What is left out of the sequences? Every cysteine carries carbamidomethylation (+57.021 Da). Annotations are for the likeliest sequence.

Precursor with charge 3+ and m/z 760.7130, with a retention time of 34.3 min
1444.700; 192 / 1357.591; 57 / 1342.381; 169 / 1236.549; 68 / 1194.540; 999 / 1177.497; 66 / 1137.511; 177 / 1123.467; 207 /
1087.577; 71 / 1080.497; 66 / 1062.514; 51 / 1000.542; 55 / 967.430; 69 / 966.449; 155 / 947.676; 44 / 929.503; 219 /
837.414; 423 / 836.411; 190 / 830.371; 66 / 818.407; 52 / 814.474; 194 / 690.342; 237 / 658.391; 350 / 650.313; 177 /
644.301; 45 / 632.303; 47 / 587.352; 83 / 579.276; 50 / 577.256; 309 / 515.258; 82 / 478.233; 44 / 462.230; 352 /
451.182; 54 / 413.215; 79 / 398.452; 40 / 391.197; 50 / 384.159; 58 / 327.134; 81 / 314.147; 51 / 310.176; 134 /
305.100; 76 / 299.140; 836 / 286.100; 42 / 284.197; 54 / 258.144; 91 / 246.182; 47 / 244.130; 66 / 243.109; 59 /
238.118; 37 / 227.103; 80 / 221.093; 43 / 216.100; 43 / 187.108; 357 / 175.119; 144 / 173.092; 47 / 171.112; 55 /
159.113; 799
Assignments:
a(2) 159.113
b(2) 187.108
y(6) 658.391
y(9) 929.503
y(8) 814.474
y(14) 1444.700
b(8) 836.411
b(3) 258.144
y(5) 587.352
int. VANQ 413.215
y(11) 1087.577
y(10) 1000.542
int. ATYD 451.182
b(8)-H2O 818.407
int. ANQ 314.147
b(10) 1062.514
y(2) 246.182
int. YDKA 478.233
Match: SVATYDKAPEMSADGVANQVVK
Assignment confidence: 99%
Other candidates: -
Molecular formula: C97H158N26O35S | Mass error: +3.0 ppm | Share of listed intensity explained: 34% | Bonds covered: 11 of 21 | From protein: 2,3-bisphosphoglycerate-independent phosphoglycerate mutase (SMACR_03693, A0A8S9A4J1) | Residues: 368-389 | Protein's organism: Sordaria macrospora | Observed mass: 2279.117 Da
Apparently also in the isolation window: YYGGNEFIDASER [z=2] - y(1) 175.119, b(2) 327.134, b(3) 384.159, y(3) 391.197, y(4) 462.230, y(5) 577.256, y(6) 690.342, y(7) 837.414, y(8) 966.449, y(9) 1080.497, y(10) 1137.511, y(11) 1194.540

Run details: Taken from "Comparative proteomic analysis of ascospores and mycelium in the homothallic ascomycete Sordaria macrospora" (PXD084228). Organism of origin: Sordaria macrospora. Experimental condition: genotype: wild type; medium: SWG medium. Digestion of the proteins employed trypsin. Peptides were fragmented with HCD and the spectra were recorded on Q Exactive HF.